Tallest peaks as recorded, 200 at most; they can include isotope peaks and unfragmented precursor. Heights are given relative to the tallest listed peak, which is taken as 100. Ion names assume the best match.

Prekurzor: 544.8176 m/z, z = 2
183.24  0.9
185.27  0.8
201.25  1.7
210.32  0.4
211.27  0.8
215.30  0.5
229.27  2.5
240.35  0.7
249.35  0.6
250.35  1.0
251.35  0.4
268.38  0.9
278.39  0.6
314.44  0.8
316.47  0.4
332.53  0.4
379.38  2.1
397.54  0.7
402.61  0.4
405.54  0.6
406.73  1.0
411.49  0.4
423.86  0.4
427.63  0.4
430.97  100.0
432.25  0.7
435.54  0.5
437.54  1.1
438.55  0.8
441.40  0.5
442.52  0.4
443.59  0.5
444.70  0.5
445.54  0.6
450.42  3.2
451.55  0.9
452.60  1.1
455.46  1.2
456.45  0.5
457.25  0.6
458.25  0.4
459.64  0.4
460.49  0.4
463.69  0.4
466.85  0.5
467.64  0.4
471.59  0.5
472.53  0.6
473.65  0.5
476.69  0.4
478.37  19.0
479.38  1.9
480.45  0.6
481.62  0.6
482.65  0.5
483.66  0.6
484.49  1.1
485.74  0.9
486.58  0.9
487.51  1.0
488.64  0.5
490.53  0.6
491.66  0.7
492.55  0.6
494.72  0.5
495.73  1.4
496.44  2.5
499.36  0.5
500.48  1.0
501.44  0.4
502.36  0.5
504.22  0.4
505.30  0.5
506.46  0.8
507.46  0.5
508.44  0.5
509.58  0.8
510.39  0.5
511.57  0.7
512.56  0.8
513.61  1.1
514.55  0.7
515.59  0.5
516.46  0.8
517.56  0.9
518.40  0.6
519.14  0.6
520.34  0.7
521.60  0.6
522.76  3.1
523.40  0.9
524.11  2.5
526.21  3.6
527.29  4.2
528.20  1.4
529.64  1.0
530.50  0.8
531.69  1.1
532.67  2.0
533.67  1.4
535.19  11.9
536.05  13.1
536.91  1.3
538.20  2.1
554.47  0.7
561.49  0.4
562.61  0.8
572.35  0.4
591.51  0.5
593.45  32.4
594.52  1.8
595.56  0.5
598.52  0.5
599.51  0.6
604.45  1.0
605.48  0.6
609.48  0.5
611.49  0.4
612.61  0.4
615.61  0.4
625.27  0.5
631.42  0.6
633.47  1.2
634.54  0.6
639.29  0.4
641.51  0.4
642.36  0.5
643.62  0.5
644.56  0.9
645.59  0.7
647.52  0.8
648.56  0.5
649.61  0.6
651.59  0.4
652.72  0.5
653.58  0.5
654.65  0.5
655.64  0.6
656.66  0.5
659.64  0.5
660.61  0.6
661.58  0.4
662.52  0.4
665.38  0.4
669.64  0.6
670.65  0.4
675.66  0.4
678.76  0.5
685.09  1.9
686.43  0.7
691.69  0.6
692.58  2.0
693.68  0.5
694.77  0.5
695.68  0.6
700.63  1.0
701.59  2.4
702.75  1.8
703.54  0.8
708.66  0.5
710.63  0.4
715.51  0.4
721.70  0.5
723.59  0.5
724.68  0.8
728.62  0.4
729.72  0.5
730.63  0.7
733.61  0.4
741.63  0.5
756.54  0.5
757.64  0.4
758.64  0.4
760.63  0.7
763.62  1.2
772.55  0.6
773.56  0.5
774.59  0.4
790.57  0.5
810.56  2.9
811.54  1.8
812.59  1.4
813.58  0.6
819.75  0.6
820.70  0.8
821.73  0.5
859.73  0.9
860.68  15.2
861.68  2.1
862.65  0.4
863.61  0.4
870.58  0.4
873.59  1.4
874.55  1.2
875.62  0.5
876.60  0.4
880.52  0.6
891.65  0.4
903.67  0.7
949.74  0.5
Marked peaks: 229.27: b2, 379.38: b4-18, 430.97: y8(2+), 478.37: b5-18, 479.38: b5-18 iso1, 536.05: parent-18(2+), 593.45: y5, 594.52: y5 iso1, 860.68: y8, 861.68: y8 iso1
Call: EVPAVPETLK[Label:13C(6)]
Confidence: probable
Modified residues: a heavy SILAC label on K10
Mass error: -1.3 ppm
Protein's organism: Homo sapiens
Measured neutral mass: 1087.621 Da

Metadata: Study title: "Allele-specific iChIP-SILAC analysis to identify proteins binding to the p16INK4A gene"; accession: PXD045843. Organism(s): Homo sapiens. Insertional ChIP (iChIP) was used to identify proteins binding to the p16INK4A gene in the human colon cancer cell line HCT116. A LexA-binding element was knocked into the p16INK4A promoter, a 3xFLAG-tagged LexA DNA-binding domain was expressed, and heavy and light SILAC-labelled cells were mixed, immunoprecipitated with anti-FLAG and analysed by LC-MS/MS. Sample conditions: strain: HCT116; material: cells; treatment: anti-FLAG immunoprecipitation (iChIP of p16INK4A locus). The peptides result from digestion with trypsin. Acquired on LTQ Orbitrap Velos with CID. Fragments were measured at unit resolution, so match them within 0.5 m/z.